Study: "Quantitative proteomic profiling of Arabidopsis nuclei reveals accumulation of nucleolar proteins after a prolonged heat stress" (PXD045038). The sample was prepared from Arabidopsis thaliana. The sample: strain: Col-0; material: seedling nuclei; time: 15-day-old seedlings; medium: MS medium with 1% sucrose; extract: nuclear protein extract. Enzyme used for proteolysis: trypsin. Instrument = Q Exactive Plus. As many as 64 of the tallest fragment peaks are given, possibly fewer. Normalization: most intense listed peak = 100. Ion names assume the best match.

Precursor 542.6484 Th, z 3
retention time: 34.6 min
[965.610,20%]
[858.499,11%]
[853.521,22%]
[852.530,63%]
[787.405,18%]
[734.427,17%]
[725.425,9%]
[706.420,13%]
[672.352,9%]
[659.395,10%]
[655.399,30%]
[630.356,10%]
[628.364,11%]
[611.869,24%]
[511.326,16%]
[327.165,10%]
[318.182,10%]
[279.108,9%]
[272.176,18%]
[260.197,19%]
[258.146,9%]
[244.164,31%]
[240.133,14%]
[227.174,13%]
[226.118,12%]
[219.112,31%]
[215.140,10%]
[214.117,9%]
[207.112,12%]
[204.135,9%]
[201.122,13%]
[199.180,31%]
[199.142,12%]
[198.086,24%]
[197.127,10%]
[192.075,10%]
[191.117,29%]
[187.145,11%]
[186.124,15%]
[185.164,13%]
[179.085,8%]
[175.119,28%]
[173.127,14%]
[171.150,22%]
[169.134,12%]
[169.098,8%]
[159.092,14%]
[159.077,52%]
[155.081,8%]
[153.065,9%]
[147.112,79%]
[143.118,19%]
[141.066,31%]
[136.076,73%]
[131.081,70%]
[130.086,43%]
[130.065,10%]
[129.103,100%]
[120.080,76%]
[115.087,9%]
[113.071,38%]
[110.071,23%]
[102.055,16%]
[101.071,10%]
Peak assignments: y1 (147.112), y2 (260.197), y3^2 (187.145), y7 (852.530), y8 (965.610), y11^2 (611.869), y12^2 (655.399), y14^2 (734.427), b2 (159.077), y1-H2O (129.103), y1-NH3 (130.086), y14-H2O^2 (725.425), b2-H2O (141.066), b3-H2O (198.086), a2 (131.081), int. GSI-H2O (240.133), int. GSI (258.146), int. PRPEIL (706.420), imm. E (102.055)
Best hit: GTGTSGSIIPRPEILK - 0.99
Elemental formula: C71H124N20O23; Share of listed intensity explained: 45%; Cleavages seen: 8 of 15; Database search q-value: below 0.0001; Precursor neutral mass: 1624.923 Da; Order not fixed by the main ion series: G1-T2, G3-T4, G6-I8, P10-E13